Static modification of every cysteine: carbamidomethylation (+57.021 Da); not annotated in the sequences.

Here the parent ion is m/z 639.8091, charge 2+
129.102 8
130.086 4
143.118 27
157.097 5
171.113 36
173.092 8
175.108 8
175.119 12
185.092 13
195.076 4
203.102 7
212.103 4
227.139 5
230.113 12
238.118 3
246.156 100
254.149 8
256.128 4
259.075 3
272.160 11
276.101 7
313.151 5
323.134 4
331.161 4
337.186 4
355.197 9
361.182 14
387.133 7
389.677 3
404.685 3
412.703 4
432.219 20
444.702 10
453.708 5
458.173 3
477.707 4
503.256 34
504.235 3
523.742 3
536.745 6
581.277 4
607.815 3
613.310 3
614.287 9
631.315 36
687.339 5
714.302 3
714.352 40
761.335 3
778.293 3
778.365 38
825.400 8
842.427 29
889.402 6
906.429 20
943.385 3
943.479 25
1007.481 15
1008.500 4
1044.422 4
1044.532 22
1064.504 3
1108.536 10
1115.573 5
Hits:
1. VATTQM[Oxidation]QAADAR | very high, 99%
Monoisotopic mass: 1277.6034 Da; Precursor mass error: +0.2 ppm; Matched intensity: 61%; Bond coverage: 10 of 11; Order not fixed by the main ion series: V1-A2
Annotated peaks:
a2+ 143.12
b2+ 171.11
int AT 173.09
int TT-CO 175.11
y1+ 175.12
int TT-H2O 185.09
int TT 203.10
int TQ-H2O 212.10
int TQ 230.11
y2+ 246.16
b3-H2O+ 254.15
b3+ 272.16
int QM[Oxidation] 276.10
int TTQ-H2O 313.15
int TTQ 331.16
b4-H2O+ 355.20
y3+ 361.18
y7++ 389.68
y4+ 432.22
y8-H2O++ 444.70
y8++ 453.71
y5+ 503.26
y9++ 504.24
y6-H2O+ 613.31
y6-NH3+ 614.29
y6+ 631.32
y7-CH4SO+ 714.35

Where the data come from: The analysed material came from Homo sapiens. The sample: clinical group: histologically normal; time: fetal; material: gut; extract: basic reversed-phase peptide fractionation; method: basic reversed-phase fractionation, LTQ Orbitrap Elite; fraction: 22. Fragmentation = HCD.